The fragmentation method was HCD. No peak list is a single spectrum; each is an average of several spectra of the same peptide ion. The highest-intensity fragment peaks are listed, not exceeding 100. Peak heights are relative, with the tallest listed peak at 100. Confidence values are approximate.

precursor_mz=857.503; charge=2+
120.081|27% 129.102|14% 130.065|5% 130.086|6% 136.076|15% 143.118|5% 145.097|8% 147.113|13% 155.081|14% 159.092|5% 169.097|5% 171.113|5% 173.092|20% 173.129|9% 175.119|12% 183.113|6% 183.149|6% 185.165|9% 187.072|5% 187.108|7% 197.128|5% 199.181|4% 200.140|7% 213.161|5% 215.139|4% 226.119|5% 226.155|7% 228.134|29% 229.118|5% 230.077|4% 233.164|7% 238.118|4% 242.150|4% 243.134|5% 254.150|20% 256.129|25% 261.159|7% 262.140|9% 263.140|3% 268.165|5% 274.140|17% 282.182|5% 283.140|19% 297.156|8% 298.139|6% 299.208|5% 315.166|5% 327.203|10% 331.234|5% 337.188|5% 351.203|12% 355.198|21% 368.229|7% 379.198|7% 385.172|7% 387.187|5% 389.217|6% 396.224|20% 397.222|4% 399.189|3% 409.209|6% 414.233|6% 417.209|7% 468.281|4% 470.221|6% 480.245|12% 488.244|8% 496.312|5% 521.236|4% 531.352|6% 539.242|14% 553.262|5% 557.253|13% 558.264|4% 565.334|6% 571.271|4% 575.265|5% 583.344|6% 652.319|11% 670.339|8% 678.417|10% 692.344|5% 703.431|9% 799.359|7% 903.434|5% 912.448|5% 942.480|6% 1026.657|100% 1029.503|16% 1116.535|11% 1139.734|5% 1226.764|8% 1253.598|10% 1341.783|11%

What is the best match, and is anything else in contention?
TATVDSIPLITASILAK (confidence 99%)

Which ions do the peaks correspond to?
y10 = 1026.657, b3-H2O = 256.129, b4-H2O = 355.198, b2 = 173.092, b3 = 274.140, b2-H2O = 155.081, y1-H2O = 129.102, y1 = 147.113, b6-H2O = 557.253, y13 = 1341.783, y7 = 703.431, a2 = 145.097, b7-H2O = 670.339, b5 = 488.244, y12 = 1226.764, y2-H2O = 200.140, internal PLITAS = 583.344, b5-H2O = 470.221, y1-NH3 = 130.086, y5 = 531.352, y11 = 1139.734, b6 = 575.265, internal ATVD = 387.187, y3 = 331.234, internal PLITA = 496.312, b6-H2O M+1 = 558.264

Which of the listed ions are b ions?
b2, b3, b5 and b6.